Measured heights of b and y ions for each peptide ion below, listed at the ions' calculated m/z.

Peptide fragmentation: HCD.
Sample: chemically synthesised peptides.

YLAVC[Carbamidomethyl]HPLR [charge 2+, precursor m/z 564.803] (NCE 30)
(175.119 70)[y1] (261.661 20)[y4 2+] (277.155 390)[b2] (288.203 30)[y2] (341.676 90)[y5 2+]
(348.192 250)[b3] (385.256 220)[y3] (391.211 90)[y6 2+] (426.729 380)[y7 2+] (447.260 20)[b4]
(483.271 190)[y8 2+] (522.315 200)[y4] (682.345 510)[y5] (744.350 40)[b6] (781.414 350)[y6]
(852.451 1000)[y7] (954.487 20)[b8] (965.535 90)[y8]

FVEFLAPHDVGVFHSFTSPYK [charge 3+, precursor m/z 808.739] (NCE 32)
(147.113 370)[y1] (247.144 800)[b2] (310.176 100)[y2] (376.187 650)[b3] (407.229 360)[y3]
(483.738 210)[y8 2+] (494.261 110)[y4] (523.255 140)[b4] (595.309 180)[y5] (684.851 100)[y12 2+]
(742.377 310)[y6] (810.894 480)[y14 2+] (829.409 330)[y7] (859.420 1000)[y15 2+] (894.939 360)[y16 2+]
(951.481 170)[y17 2+] (966.468 240)[y8] (1025.015 280)[y18 2+] (1089.536 250)[y19 2+] (1113.536 290)[y9]
(1269.626 250)[y11] (1368.695 210)[y12] (1483.722 190)[y13] (1717.833 150)[y15]

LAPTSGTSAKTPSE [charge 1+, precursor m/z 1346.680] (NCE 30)
(332.145 100)[y3] (433.193 40)[y4] (561.288 160)[y5] (628.330 50)[b7] (632.325 80)[y6]
(715.362 40)[b8] (719.357 70)[y7] (786.399 130)[b9] (877.426 40)[y9] (914.494 200)[b10]
(964.458 40)[y10] (1015.542 1000)[b11] (1162.559 330)[y12] (1199.627 40)[b13] (1233.596 20)[y13]

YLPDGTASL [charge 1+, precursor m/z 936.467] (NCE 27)
(277.155 40)[b2] (448.240 10)[y5] (546.256 10)[b5] (647.304 50)[b6] (660.320 1000)[y7]
(718.341 80)[b7] (773.404 30)[y8] (805.373 50)[b8]

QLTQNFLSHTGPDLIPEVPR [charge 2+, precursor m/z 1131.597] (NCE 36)
(175.119 190)[y1] (242.150 110)[b2] (272.172 310)[y2] (343.198 130)[b3] (371.240 310)[y3]
(597.336 1000)[y5] (710.420 130)[y6] (823.504 580)[y7] (1035.583 150)[y9] (1092.605 510)[y10]
(1193.652 400)[y11] (1330.711 280)[y12] (1417.743 360)[y13] (1530.828 170)[y14]

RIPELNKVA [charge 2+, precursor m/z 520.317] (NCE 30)
(189.123 130)[y2] (270.192 170)[b2] (317.218 40)[y3] (426.259 70)[b7 2+] (475.793 1000)[b8 2+]
(496.288 220)[b4] (609.372 300)[b5] (723.415 430)[b6] (770.441 20)[y7] (851.510 330)[b7]

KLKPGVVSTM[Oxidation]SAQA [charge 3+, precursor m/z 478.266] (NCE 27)
(218.114 400)[y2] (242.186 100)[b2] (289.151 30)[y3] (361.750 40)[b7 2+] (370.281 70)[b3]
(455.790 140)[b9 2+] (529.307 490)[b10 2+] (572.823 1000)[b11 2+] (608.342 760)[b12 2+] (623.424 50)[b6]
(672.371 350)[b13 2+] (722.492 70)[b7] (809.524 30)[b8]

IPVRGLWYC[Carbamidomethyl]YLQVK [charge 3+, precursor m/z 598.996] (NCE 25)
(147.113 50)[y1] (211.144 30)[b2] (246.181 50)[y2] (318.713 10)[b6 2+] (325.697 20)[y5 2+]
(374.240 40)[y3] (405.713 90)[y6 2+] (411.753 60)[b7 2+] (487.244 110)[y7 2+] (487.324 110)[y4]
(493.285 50)[b8 2+] (523.335 30)[b5] (573.300 40)[b9 2+] (580.284 20)[y8 2+] (636.419 70)[b6]
(650.387 240)[y5] (654.832 30)[b10 2+] (743.387 20)[y11 2+] (775.403 20)[b12 2+] (792.921 160)[y12 2+]
(810.418 300)[y6] (822.498 150)[b7] (841.448 1000)[y13 2+] (973.481 120)[y7] (985.562 50)[b8]
(1159.560 10)[y8]

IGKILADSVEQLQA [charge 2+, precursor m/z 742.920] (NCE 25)
(171.113 20)[b2] (218.114 1000)[y2] (299.208 170)[b3] (331.198 340)[y3] (412.292 330)[b4]
(449.274 30)[b9 2+] (459.256 160)[y4] (513.795 110)[b10 2+] (525.376 530)[b5] (577.824 870)[b11 2+]
(588.299 130)[y5] (596.413 380)[b6] (634.366 440)[b12 2+] (687.367 30)[y6] (698.396 680)[b13 2+]
(711.440 350)[b7] (774.399 60)[y7] (798.472 150)[b8] (889.426 40)[y8] (897.540 320)[b9]
(960.463 100)[y9] (1026.583 420)[b10] (1073.547 60)[y10] (1154.642 710)[b11] (1186.631 20)[y11]
(1267.726 820)[b12] (1371.748 10)[y13]

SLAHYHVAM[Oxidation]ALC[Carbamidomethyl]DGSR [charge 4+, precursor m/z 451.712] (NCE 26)
(175.119 70)[y1] (201.123 100)[b2] (262.151 40)[y2] (293.821 10)[b8 3+] (297.619 70)[y5 2+]
(319.172 390)[y3] (342.832 80)[b9 3+] (404.709 60)[b7 2+] (434.199 450)[y4] (440.227 290)[b8 2+]
(513.745 1000)[b9 2+] (549.263 940)[b10 2+] (594.230 700)[y5] (605.805 60)[b11 2+] (709.342 80)[b6]
(808.410 30)[b7] (879.447 30)[b8] (1097.520 20)[b10]

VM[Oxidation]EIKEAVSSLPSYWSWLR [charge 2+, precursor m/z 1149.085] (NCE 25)
(376.154 300)[b3] (489.238 300)[b4] (561.314 100)[y4] (746.375 200)[b6] (817.412 200)[b7]
(916.481 300)[b8] (961.512 200)[y16 2+] (1094.542 1000)[y8] (1203.629 300)[b11] (1207.626 200)[y9]
(1294.658 200)[y10] (1381.690 800)[y11] (1480.758 300)[y12] (1551.795 200)[y13] (1680.838 300)[y14]
(1808.933 100)[y15]

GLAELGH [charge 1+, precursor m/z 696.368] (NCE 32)
(156.077 850)[y1] (171.113 120)[b2] (213.098 1000)[y2] (242.150 240)[b3] (326.182 550)[y3]
(371.193 310)[b4] (455.225 150)[y4] (526.262 170)[y5] (541.298 40)[b6] (639.346 30)[y6]

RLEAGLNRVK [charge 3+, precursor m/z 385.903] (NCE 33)
(147.113 130)[y1] (246.181 20)[y2] (258.666 30)[y4 2+] (270.192 290)[b2] (315.208 40)[y5 2+]
(343.719 50)[y6 2+] (379.238 30)[y7 2+] (399.235 710)[b3] (402.282 100)[y3] (455.764 250)[b8 2+]
(470.272 250)[b4] (500.301 130)[y9 2+] (505.299 30)[b9 2+] (516.325 780)[y4] (527.294 1000)[b5]
(629.409 180)[y5] (640.378 60)[b6] (686.431 250)[y6] (754.421 40)[b7] (757.468 70)[y7]